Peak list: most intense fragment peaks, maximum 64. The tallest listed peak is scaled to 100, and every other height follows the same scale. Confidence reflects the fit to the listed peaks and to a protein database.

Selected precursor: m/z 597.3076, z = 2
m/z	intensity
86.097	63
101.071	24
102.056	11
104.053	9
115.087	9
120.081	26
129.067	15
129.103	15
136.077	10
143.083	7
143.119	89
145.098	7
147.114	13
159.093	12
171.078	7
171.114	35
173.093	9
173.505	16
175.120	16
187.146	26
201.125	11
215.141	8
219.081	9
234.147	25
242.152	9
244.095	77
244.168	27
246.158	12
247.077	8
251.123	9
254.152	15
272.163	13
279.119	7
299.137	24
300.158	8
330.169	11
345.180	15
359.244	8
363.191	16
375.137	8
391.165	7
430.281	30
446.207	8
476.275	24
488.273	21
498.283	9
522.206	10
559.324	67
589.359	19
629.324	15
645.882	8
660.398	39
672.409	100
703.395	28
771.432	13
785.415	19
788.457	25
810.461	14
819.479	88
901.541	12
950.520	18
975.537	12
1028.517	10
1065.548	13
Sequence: GADMFIEALAR
Assignment confidence: 0.99
Also possible: n/a
Mods: none | Formula: C52H84N14O16S | Monoisotopic mass: 1192.5910 Da | Precursor mass error: +8.0 ppm | Bonds covered: 9 of 10 | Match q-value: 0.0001 | Source protein: Glycogen [starch] synthase isoform 2 (GSY2, P27472) | Residues: 327-337 | Protein's organism: Saccharomyces cerevisiae | Precursor neutral mass: 1192.601 Da | Order not fixed by the main ion series: G1-A2
Marked peaks: 672.409 [y6]; 819.479 [y7]; 244.095 [b3]; 559.324 [y5]; 86.097 [imm. L/I]; 430.281 [y4]; 120.081 [imm. F]; 101.071 [a2]; 950.520 [y8]; 175.120 [y1]; 129.067 [b2]; 1065.548 [y9]; 246.158 [y2]; 102.056 [imm. E]; 522.206 [b5]; 251.123 [internal MF-CO]; 104.053 [imm. M]; 219.081 [internal DM-CO]; 375.137 [b4]; 359.244 [y3]; 247.077 [internal DM]; 279.119 [internal MF]

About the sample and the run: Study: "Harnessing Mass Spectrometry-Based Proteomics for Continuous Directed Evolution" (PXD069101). Sample from Saccharomyces cerevisiae. Yeast OrthoRep populations carrying the Arabidopsis methionine synthases AtMS1 or AtMS2 were continuously evolved under rising selenomethionine in methionine-free medium. Label-free untargeted proteomics compared evolved with unevolved (starter) populations of each enzyme to assess target enzyme abundance and host methionine metabolic adaptation. Proteins were proteolysed with trypsin. Fragmentation technique: HCD.